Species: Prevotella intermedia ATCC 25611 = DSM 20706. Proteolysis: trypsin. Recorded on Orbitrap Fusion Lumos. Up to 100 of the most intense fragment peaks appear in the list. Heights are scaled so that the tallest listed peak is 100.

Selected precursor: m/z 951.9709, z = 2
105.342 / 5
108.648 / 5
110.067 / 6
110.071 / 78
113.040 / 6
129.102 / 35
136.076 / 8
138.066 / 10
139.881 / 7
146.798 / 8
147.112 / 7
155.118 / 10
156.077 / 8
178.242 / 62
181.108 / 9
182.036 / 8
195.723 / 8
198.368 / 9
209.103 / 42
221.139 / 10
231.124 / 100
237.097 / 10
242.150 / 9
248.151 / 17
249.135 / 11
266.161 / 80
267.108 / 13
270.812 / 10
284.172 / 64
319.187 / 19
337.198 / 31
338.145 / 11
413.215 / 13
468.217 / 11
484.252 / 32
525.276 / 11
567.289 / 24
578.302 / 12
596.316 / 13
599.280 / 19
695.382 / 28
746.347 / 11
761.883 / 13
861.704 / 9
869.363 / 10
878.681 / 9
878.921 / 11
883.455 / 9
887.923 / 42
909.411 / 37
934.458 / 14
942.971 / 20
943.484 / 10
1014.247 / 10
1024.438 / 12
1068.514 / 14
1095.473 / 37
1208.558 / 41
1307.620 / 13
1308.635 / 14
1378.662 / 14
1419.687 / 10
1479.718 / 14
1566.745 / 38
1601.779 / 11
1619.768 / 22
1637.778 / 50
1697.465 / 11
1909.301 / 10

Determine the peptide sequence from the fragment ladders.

The precursor ion at m/z 951.9709 carries charge 2+, so its neutral mass is 1901.927 Da.

y ions in order from the C-terminus, measured from water plus a proton (19.018):
y1 147.112: +128.094 = K
y2 284.172: +137.060 = H
y3 413.215: +129.043 = E
y4 484.252: +71.037 = A
y5 599.280: +115.028 = D
y6 746.347: +147.067 = F
y7 909.411: +163.064 = Y
y8 1024.438: +115.027 = D
y9 1095.473: +71.035 = A
y10 1208.558: +113.085 = L/I
y11 1307.620: +99.062 = V
y12 1378.662: +71.042 = A
y13 1479.718: +101.056 = T
y14 1566.745: +87.027 = S
y15 1637.778: +71.033 = A
End of the y ladder to MH+: 265.16 = a gap, perhaps H + K

b series, reading in from the N-terminus, initial value a proton (1.007):
b2 266.161: +265.154 = a gap, perhaps H + K
b3 337.198: +71.037 = A
b5 525.276: +188.078 = a gap, perhaps G + M, or S + T
b6 596.316: +71.040 = A
b7 695.382: +99.066 = V
b? 1419.687: +724.305 = a stretch of undetermined residues
b? 1619.768: +200.081 = a gap, perhaps A + E
How far from the last b ion to MH+ minus water? 265.16 = a gap, perhaps H + K

Sequence with mass gaps: [265.154]ASTAVLADYFDAEHK. L = Leu or Ile.

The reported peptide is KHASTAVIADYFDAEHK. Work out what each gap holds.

- KH: calculated 265.154, observed 265.154
The peptide's calculated mass is 1901.927 Da.

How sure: 0.99
Ions assigned:
- 110.071: immonium H
- 129.102: y1-H2O+
- 136.076: immonium Y
- 147.112: y1+
- 181.108: int. HA-CO
- 209.103: int. HA
- 248.151: b2-H2O+
- 249.135: b2-NH3+
- 266.161: b2+
- 267.108: int. EH
- 284.172: y2+
- 319.187: b3-H2O+
- 337.198: b3+
- 338.145: int. AEH
- 413.215: y3+
- 484.252: y4+
- 525.276: b5+
- 578.302: b6-H2O+
- 596.316: b6+
- 599.280: y5+
- 695.382: b7+
- 746.347: y6+
- 878.921: b16++
- 887.923: y16++
- 909.411: y7+
- 942.971: parent-H2O++
- 1024.438: y8+
- 1095.473: y9+
- 1208.558: y10+
- 1307.620: y11+
- 1308.635: y11+ M+1
- 1378.662: y12+
- 1419.687: b13+
- 1479.718: y13+
- 1566.745: y14+
- 1619.768: b15+
- 1637.778: y15+